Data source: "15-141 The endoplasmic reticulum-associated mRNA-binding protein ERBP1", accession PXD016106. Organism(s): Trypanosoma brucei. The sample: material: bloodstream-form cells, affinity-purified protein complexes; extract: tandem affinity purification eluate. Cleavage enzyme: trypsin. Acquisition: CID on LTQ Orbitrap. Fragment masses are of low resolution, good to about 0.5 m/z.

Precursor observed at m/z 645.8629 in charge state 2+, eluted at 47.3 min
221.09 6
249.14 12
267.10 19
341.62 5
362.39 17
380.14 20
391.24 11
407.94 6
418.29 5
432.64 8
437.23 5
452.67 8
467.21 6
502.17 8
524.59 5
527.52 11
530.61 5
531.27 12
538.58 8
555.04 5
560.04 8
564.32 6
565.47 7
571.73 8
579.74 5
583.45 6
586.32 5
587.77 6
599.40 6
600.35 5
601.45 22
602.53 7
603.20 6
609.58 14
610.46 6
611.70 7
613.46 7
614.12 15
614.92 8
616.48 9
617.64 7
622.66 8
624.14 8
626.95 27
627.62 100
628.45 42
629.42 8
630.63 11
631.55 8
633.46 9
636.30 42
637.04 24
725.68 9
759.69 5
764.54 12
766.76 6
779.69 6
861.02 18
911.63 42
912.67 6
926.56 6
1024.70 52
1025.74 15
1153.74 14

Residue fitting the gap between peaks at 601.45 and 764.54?
The gap equals 163.09 and corresponds to tyrosine (Y), which has a residue mass of 163.06.

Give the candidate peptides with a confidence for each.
{"HEIFYTVLLR": "high"}

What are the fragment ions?
249.14  b2-H2O
267.10  b2
362.39  b3-H2O
380.14  b3
527.52  b4
583.45  y5-H2O
601.45  y5
602.53  y5 iso1
637.04  precursor-H2O²⁺
764.54  y6
911.63  y7
912.67  y7 iso1
1024.70  y8
1025.74  y8 iso1
1153.74  y9

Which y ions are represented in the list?
y5, y6, y7, y8 and y9.

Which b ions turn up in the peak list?
b2, b3 and b4.